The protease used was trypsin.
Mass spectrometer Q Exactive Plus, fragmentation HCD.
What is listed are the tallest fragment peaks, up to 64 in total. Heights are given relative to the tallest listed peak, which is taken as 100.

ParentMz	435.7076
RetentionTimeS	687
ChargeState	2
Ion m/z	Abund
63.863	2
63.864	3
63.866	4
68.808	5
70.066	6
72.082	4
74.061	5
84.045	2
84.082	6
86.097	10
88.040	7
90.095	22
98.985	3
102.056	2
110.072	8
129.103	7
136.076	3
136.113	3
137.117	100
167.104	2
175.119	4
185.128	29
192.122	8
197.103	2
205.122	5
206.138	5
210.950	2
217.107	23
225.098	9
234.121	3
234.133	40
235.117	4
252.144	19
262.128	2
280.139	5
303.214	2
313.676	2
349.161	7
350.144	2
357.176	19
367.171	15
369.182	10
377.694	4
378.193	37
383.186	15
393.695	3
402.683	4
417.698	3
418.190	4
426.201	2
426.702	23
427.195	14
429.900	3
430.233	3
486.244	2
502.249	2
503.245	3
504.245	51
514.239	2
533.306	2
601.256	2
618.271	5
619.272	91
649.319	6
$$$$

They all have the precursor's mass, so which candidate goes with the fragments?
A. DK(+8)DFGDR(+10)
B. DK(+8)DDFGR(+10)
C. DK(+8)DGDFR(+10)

A = DK(+8)DFGDR(+10). How many b and y ions does each candidate match? 8 for A, 6 for B and 6 for C.

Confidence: 99%
Fragment ions:
- 619.27: y5
- 504.25: y4
- 234.13: b2-H2O
- 378.19: y6++
- 185.13: y1
- 426.70: parent-H2O++
- 357.18: y3
- 252.14: b2
- 367.17: b3
- 427.20: parent-NH3++
- 88.04: a1
- 349.16: b3-H2O
- 235.12: b2-NH3
- 514.24: b4
- 601.26: y5-H2O
- 350.14: b3-NH3
- 486.24: a4